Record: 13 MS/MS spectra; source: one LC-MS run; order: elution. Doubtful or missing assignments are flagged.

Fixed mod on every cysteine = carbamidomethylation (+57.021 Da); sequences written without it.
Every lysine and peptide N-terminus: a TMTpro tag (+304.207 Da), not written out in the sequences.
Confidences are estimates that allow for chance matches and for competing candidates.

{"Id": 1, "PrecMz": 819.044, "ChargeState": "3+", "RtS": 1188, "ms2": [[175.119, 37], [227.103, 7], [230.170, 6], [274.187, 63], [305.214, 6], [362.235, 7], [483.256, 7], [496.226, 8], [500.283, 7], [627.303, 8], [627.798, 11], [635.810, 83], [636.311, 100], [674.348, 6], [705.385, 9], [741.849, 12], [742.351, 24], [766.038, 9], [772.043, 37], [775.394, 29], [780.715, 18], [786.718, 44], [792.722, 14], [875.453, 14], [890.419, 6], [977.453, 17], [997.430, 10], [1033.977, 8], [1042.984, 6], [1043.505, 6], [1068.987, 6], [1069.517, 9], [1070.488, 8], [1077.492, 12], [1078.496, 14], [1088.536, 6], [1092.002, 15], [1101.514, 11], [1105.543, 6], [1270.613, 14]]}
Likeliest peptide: GQSQTS[Phospho]PDHRSDTSSPEVR 75%; GQSQT[Phospho]SPDHRSDTSSPEVR 15%
Localization is not certain.
Organism: Homo sapiens
Measured neutral mass: 2454.110 Da
Assignments (best match):
175.119  y1
227.103  PE internal
274.187  y2
305.214  intact tag
362.235  b1
483.256  y4-NH3
496.226  DHRS internal
500.283  y4
635.810  y11++
636.311  y11++ iso1
674.348  y6
705.385  b4
741.849  y13++
775.394  y7
875.453  b6-H3PO4
890.419  y8
977.453  y9
1070.488  b7
1270.613  y11

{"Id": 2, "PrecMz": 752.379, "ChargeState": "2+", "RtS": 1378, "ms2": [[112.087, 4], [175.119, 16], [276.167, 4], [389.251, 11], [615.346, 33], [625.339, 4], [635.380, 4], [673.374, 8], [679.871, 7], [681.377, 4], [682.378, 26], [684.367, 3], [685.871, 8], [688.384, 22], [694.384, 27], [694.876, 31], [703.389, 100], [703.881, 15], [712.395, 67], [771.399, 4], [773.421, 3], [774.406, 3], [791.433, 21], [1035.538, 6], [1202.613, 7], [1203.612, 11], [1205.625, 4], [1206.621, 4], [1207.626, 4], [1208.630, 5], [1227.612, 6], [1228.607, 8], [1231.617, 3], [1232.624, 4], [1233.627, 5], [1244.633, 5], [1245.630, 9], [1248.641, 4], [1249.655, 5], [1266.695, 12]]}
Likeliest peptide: SSRSS[Phospho]PELTR 95%
Molecular formula: C52[13C]7H104N17[15N]2O24P
Monoisotopic mass: 1502.7415 Da
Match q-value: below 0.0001
Organism: Homo sapiens
Measured neutral mass: 1502.743 Da
Assignments:
112.087  imm R-NH3
175.119  y1
276.167  y2
389.251  y3
615.346  y5
635.380  b3
684.367  y6-H3PO4
703.389  p-H3PO4++
771.399  y7-H3PO4
791.433  b5-H3PO4

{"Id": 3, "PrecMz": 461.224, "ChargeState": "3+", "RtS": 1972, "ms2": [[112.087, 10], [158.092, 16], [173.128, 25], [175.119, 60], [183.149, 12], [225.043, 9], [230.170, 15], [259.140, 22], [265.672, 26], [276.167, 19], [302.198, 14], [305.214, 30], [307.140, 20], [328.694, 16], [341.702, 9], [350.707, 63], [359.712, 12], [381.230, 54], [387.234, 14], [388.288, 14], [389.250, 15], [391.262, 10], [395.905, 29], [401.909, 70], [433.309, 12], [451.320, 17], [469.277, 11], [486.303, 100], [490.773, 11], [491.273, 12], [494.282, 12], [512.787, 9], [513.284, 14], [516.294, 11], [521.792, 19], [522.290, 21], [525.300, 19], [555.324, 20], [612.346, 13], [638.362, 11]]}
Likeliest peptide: S[Phospho]RTS[Phospho]PITR 95%
Molecular formula: C45[13C]7H95N15[15N]2O22P2
Monoisotopic mass: 1380.6488 Da
Organism: Homo sapiens
Measured neutral mass: 1380.650 Da
Assignments:
112.087  imm R-NH3
158.092  y1-NH3
175.119  y1
259.140  y2-NH3
265.672  b2-H3PO4++
276.167  y2
305.214  intact tag
328.694  y6-H3PO4++
389.250  y3
469.277  y4-NH3
486.303  y4
555.324  y5-H3PO4

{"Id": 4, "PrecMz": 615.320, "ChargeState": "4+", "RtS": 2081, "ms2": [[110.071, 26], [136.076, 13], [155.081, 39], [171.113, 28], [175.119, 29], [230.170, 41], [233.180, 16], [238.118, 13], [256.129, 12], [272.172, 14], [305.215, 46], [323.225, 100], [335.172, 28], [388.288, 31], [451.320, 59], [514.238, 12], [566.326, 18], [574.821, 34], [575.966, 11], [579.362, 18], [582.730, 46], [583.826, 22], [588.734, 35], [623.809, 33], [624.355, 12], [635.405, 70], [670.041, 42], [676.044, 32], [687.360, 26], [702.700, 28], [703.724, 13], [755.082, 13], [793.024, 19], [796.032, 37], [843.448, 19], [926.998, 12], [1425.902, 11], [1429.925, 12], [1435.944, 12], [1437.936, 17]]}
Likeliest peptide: PGPTPSGTNVGSSGRS[Phospho]PSK 45%; PGPTPSGTNVGS[Phospho]SGRSPSK 10%; PGPTPSGTNVGSS[Phospho]GRSPSK 5%; anything else 40%
Localization is not certain.
Measured neutral mass: 2457.251 Da
Assignments (best match):
305.215  intact tag
451.320  y1
574.821  y9-H3PO4++
623.809  y9++
624.355  y10-H3PO4++
635.405  y3

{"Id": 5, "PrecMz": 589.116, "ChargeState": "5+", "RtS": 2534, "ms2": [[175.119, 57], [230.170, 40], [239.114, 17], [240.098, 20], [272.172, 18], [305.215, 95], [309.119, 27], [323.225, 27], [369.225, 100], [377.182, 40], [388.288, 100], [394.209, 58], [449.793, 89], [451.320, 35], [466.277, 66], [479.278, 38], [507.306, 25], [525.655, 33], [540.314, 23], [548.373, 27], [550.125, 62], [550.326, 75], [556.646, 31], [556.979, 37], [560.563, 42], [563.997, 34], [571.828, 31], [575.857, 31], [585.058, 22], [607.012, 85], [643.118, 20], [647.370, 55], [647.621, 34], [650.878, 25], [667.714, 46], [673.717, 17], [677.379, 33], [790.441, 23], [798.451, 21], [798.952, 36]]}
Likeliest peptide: SSPAAKPGST[Phospho]PSRPSS[Phospho]AKR 20%; SSPAAKPGST[Phospho]PSRPS[Phospho]SAKR 10%; SSPAAKPGS[Phospho]T[Phospho]PSRPSSAKR 10%; SSPAAKPGSTPSRPS[Phospho]S[Phospho]AKR 10%; anything else 50%
Localization is not certain.
Measured neutral mass: 2940.544 Da
Assignments (best match):
175.119  y1
305.215  intact tag
466.277  y6-H3PO4++
479.278  b2
575.857  b6++
647.370  b4

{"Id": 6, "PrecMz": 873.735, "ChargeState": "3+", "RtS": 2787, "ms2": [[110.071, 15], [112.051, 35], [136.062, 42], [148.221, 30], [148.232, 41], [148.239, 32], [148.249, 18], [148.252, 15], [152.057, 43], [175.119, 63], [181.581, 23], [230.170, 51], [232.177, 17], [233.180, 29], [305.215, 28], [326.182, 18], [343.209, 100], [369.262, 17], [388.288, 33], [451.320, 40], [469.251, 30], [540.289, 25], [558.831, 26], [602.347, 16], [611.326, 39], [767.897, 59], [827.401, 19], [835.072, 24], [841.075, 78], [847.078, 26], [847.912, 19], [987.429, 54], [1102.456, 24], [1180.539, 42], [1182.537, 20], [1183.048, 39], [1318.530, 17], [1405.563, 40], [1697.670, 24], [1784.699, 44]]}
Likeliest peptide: KSYESSEDCSEAAGS[Phospho]PAR 99%
Molecular formula: C92[13C]14H170N25[15N]4O43PS
Monoisotopic mass: 2618.1817 Da
Organism: Homo sapiens
Measured neutral mass: 2618.183 Da
Assignments:
175.119  y1
305.215  intact tag
326.182  y3-NH3
343.209  y3
369.262  b1++
469.251  y5-H3PO4
540.289  y6-H3PO4
558.831  b4++
602.347  b5++
611.326  y7-H3PO4
767.897  b8++
827.401  y9-H3PO4
841.075  p-H3PO4+++
847.912  b9++
987.429  y10-H3PO4
1102.456  y11-H3PO4
1318.530  y13-H3PO4
1405.563  y14-H3PO4
1697.670  y16-H3PO4
1784.699  y17-H3PO4

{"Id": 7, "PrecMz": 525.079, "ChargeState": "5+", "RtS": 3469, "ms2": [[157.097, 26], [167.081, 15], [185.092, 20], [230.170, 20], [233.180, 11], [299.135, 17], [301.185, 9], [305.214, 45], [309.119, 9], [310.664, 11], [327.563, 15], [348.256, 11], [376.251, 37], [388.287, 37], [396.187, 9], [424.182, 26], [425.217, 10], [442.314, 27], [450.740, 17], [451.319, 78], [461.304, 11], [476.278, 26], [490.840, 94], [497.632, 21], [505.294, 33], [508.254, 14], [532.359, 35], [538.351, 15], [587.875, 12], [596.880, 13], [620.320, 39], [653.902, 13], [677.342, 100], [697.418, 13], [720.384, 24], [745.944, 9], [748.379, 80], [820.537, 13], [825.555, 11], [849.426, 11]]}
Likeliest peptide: AEDGATPSPSNET[Phospho]PKK 99%
Molecular formula: C91[13C]21H185N22[15N]6O40P
Monoisotopic mass: 2620.3567 Da
Organism: Homo sapiens
Measured neutral mass: 2620.359 Da
Assignments:
157.097  PS-CO internal
167.081  PS-H2O internal
185.092  PS internal
299.135  PSN internal
305.214  intact tag
327.563  y3+++
348.256  a1
376.251  b1
442.314  y2++
451.319  y1
490.840  y3++
505.294  b2
532.359  y4-H3PO4++
596.880  y5-H3PO4++
620.320  b3
653.902  y6-H3PO4++
677.342  b4
697.418  y7-H3PO4++
720.384  a5
745.944  y8-H3PO4++
748.379  b5
849.426  b6

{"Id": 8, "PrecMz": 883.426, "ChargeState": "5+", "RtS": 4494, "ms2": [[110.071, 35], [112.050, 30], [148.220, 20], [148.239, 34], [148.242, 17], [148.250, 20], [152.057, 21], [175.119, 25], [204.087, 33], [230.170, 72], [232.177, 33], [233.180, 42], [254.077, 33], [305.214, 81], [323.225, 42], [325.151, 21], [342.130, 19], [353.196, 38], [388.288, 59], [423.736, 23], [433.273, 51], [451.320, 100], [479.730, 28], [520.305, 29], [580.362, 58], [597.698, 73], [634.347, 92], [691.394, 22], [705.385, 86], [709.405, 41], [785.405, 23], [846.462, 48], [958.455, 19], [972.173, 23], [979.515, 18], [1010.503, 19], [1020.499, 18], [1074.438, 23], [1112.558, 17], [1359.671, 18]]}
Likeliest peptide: QSNASS[Phospho]DVEVEEKETS[Phospho]VSKEDTDHEEK 15%; QSNAS[Phospho]SDVEVEEKETS[Phospho]VSKEDTDHEEK 10%; QSNASS[Phospho]DVEVEEKETSVS[Phospho]KEDTDHEEK 10%; QSNASS[Phospho]DVEVEEKET[Phospho]SVSKEDTDHEEK 10%; anything else 55%
Localization is not certain.
Measured neutral mass: 4412.094 Da
Assignments (best match):
110.071  imm H
305.214  intact tag
423.736  y4++
433.273  b1
451.320  y1
520.305  b2
580.362  y2
634.347  b3
691.394  y3-H2O
705.385  b4
709.405  y3
846.462  y4
1074.438  b7
1112.558  b15-H3PO4++

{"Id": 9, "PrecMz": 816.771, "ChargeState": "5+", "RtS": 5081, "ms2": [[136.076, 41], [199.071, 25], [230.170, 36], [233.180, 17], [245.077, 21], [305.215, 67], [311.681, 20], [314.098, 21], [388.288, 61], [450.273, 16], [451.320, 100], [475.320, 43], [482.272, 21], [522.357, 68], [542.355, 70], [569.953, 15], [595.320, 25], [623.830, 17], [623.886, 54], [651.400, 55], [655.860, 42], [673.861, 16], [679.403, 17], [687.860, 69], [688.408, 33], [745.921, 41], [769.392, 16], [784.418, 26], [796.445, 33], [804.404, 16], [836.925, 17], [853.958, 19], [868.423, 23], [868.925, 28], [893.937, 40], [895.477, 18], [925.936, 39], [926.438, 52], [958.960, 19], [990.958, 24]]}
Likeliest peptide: GLM[Oxidation]AGGRPEGQYS[Phospho]EDEDT[Phospho]DTDEYKEAK 95%
Molecular formula: C147[13C]21H264N36[15N]6O68P2S
Monoisotopic mass: 4078.8214 Da
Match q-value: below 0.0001
Organism: Homo sapiens
Measured neutral mass: 4078.819 Da
Assignments:
136.076  imm Y
245.077  ED internal
305.215  intact tag
451.320  y1
475.320  b2
482.272  b7++
522.357  y2
542.355  y4++
595.320  b9++
623.830  b10++
623.886  y5++
651.400  y3
679.403  y6-H2O++
687.860  b11++
688.408  y6++
745.921  y7++
769.392  b12++
796.445  y8++
853.958  y9++
868.423  b14-H3PO4++
868.925  b14-H3PO4++ iso1
895.477  y10-H3PO4++
925.936  b15-H3PO4++
926.438  b15-H3PO4++ iso1

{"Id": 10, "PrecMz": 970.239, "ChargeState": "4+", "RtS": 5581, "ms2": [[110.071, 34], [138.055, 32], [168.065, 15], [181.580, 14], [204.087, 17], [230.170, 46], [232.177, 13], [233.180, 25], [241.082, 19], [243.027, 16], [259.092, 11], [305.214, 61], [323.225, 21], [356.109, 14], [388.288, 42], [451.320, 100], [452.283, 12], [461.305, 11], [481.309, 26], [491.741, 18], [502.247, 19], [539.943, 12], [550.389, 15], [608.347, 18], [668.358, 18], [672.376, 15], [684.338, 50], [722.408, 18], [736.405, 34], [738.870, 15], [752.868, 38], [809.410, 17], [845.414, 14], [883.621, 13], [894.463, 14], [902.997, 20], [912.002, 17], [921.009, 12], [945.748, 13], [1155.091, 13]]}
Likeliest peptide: FTDKDQQPSGS[Phospho]EGEDDDAEAALKK 45%; FTDKDQQPS[Phospho]GSEGEDDDAEAALKK 45%
Localization is not certain.
Organism: Homo sapiens
Measured neutral mass: 3876.927 Da
Assignments (best match):
305.214  intact tag
451.320  y1
452.283  b1
608.347  b5++
668.358  b3
672.376  b6++
736.405  b7++
883.621  y2
945.748  p-H3PO4++++
1155.091  y17-H3PO4++

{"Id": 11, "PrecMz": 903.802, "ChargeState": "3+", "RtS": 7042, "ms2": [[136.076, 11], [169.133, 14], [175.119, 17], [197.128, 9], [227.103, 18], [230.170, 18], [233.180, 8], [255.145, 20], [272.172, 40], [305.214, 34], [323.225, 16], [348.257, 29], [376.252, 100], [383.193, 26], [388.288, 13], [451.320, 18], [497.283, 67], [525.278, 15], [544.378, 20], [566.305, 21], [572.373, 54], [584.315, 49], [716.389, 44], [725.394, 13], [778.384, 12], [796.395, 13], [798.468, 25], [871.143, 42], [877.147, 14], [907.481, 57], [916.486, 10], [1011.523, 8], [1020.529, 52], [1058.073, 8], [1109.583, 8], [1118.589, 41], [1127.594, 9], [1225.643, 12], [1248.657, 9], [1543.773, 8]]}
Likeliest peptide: APVPEPGLDLS[Phospho]LSPRPDSPQPR 45%; APVPEPGLDLSLS[Phospho]PRPDSPQPR 40%
Localization is not certain.
Organism: Homo sapiens
Measured neutral mass: 2708.384 Da
Assignments (best match):
169.133  PV-CO internal
175.119  y1
197.128  PV internal
227.103  PE internal
255.145  y2-NH3
272.172  y2
305.214  intact tag
348.257  a1
376.252  b1
383.193  PGLD internal
497.283  y4
525.278  y9++
544.378  a3
566.305  y5-H2O
572.373  b3
584.315  y5
716.389  y13-H3PO4++
778.384  y7-H2O
796.395  y7
798.468  b5
871.143  p-H3PO4+++
907.481  y17-H3PO4++
1020.529  y19-H3PO4++
1058.073  b18-H3PO4++

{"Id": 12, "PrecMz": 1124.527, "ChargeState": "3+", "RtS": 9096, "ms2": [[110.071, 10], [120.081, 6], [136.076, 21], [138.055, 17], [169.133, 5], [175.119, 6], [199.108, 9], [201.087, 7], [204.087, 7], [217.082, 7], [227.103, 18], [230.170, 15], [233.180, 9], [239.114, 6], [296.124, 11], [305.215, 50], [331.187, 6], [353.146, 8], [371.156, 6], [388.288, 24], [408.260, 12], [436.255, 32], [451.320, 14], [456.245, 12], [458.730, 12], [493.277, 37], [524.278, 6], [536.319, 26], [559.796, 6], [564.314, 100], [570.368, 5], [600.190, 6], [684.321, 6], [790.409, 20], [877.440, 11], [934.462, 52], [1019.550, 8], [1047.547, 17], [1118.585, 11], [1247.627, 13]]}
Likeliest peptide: MGAPESGLAEYLFDKHTLGDS[Phospho]DNES 45%; MGAPESGLAEYLFDKHT[Phospho]LGDSDNES 30%; MGAPESGLAEY[Phospho]LFDKHTLGDSDNES 10%; MGAPESGLAEYLFDKHTLGDSDNES[Phospho] 5%
Localization is not certain.
Organism: Homo sapiens
Measured neutral mass: 3370.559 Da
Assignments (best match):
110.071  imm H
120.081  imm F
136.076  imm Y
199.108  PE-CO internal
201.087  AE internal
217.082  y2-H2O
227.103  PE internal
239.114  HT internal
305.215  intact tag
371.156  PESG internal
408.260  a1
436.255  b1
493.277  b2
536.319  a3
564.314  b3
570.368  KH internal
790.409  b5
877.440  b6
934.462  b7
1019.550  a8
1047.547  b8
1118.585  b9
1247.627  b10

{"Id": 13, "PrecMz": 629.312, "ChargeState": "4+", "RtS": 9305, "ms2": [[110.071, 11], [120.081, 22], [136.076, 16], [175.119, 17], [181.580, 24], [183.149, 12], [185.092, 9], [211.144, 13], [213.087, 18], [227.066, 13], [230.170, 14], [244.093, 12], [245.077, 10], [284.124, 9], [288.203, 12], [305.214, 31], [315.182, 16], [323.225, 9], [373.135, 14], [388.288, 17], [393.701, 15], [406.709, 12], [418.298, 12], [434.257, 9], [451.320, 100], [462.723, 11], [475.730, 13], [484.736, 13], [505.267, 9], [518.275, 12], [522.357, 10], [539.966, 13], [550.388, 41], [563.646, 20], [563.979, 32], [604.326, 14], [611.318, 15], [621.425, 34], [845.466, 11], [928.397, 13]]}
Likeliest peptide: ETS[Phospho]PESS[Phospho]LIQDEIAVK 45%; ETS[Phospho]PES[Phospho]SLIQDEIAVK 30%; ET[Phospho]SPESS[Phospho]LIQDEIAVK 5%; anything else 20%
Localization is not certain.
Organism: Homo sapiens
Measured neutral mass: 2513.219 Da
Assignments (best match):
305.214  intact tag
373.135  QDE internal
434.257  b1
451.320  y1
550.388  y2
604.326  b3-H3PO4
621.425  y3
928.397  b5

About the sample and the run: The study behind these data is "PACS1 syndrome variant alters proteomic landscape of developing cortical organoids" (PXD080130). Taxonomy: Homo sapiens. Sample details: material: cortical organoids. Digested with trypsin. Precursors were fragmented using HCD; instrument: Orbitrap Fusion Lumos.